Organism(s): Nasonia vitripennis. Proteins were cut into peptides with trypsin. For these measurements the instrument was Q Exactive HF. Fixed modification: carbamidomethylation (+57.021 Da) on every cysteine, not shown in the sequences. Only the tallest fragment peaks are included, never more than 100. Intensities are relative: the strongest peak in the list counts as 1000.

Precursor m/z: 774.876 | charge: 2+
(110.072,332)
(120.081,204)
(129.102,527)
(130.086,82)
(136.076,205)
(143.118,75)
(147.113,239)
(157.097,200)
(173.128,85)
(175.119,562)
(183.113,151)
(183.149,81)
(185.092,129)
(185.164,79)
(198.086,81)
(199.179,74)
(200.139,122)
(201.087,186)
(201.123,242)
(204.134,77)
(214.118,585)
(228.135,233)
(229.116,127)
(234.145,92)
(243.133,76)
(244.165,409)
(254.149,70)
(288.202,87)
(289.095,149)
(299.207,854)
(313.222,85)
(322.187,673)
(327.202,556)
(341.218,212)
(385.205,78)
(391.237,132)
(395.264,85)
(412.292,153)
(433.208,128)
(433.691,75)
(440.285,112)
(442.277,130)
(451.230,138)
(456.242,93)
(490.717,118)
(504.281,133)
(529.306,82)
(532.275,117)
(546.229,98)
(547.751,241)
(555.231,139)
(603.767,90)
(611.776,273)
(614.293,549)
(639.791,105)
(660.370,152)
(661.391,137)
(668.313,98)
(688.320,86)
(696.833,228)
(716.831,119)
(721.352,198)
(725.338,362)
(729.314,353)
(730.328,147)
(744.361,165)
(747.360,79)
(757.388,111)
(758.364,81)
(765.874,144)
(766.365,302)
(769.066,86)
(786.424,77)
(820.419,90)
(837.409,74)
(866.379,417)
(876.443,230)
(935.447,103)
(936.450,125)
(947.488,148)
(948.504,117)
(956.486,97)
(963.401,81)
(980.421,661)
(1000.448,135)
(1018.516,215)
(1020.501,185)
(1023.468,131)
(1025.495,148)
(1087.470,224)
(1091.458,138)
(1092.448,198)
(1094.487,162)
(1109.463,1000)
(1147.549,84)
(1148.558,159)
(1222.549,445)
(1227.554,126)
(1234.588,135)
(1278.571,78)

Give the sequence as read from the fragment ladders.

The precursor at m/z 774.876, charge 2+, has a neutral mass of 1547.737 Da.

The y series goes from the C-terminus, and its starting value is water plus a proton (19.018):
y1 175.119: +156.101 = R
y2 322.187: +147.068 = F
y3 451.230: +129.043 = E
y4 614.293: +163.063 = Y
y5 729.314: +115.021 = D
y6 866.379: +137.065 = H
y7 980.421: +114.042 = N
y8 1109.463: +129.042 = E
y9 1222.549: +113.086 = L/I
Last y ion to MH+: 326.20 = a gap, not read here

Here is the b series, read from the N-terminus and starting from a proton (1.007):
b(n) 157.097: +156.090 = possibly R, or G + V (order not shown)
b(n) 214.118: +57.021 = G
b(n) 327.202: +113.084 = L/I
b(n) 440.285: +113.083 = L/I
b(n) 935.447: +495.162 = a gap, not read here
b(n) 1227.554: +292.107 = possibly E + Y (order not shown)
Gap between the last b ion and the whole peptide (MH+, less water): 303.18 = possibly F + R (order not shown)

Putting the steps together: [156.090]GLLENHDYEFR. This is not a full sequence. Each L may be isoleucine.

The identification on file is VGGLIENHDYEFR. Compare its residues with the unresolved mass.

156.090 = VG (calculated 156.090)
Whole peptide: calculated 1547.737 Da, measured 1547.737.

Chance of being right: 99%
Peak identities: 110.072 -> Imm-H | 120.081 -> Imm-F | 129.102 -> a2 | 136.076 -> Imm-Y | 157.097 -> b2 | 175.119 -> y1 | 214.118 -> b3 | 228.135 -> int(GGL) | 243.133 -> int(IE) | 299.207 -> a4 | 322.187 -> y2 | 327.202 -> b4 | 341.218 -> int(GGLI) | 412.292 -> a5 | 433.691 -> y6^2 | 440.285 -> b5 | 451.230 -> y3 | 490.717 -> y7^2 | 546.229 -> y8-H2O^2 | 555.231 -> y8^2 | 611.776 -> y9^2 | 614.293 -> y4 | 668.313 -> y10^2 | 688.320 -> y11-NH3^2 | 696.833 -> y11^2 | 716.831 -> y12-NH3^2 | 725.338 -> y12^2 | 729.314 -> y5 | 765.874 -> p-H2O^2 | 766.365 -> p-NH3^2 | 866.379 -> y6 | 935.447 -> b9 | 963.401 -> y7-NH3 | 980.421 -> y7 | 1091.458 -> y8-H2O | 1092.448 -> y8-NH3 | 1109.463 -> y8 | 1222.549 -> y9 | 1227.554 -> b11
Probable co-eluting peptide: EALSEAATDGTIVDR, charge 2, m/z 774.38; its peaks: 201.087 -> b2 | 660.370 -> y6 | 876.443 -> y8 | 1018.516 -> y10 | 1234.588 -> y12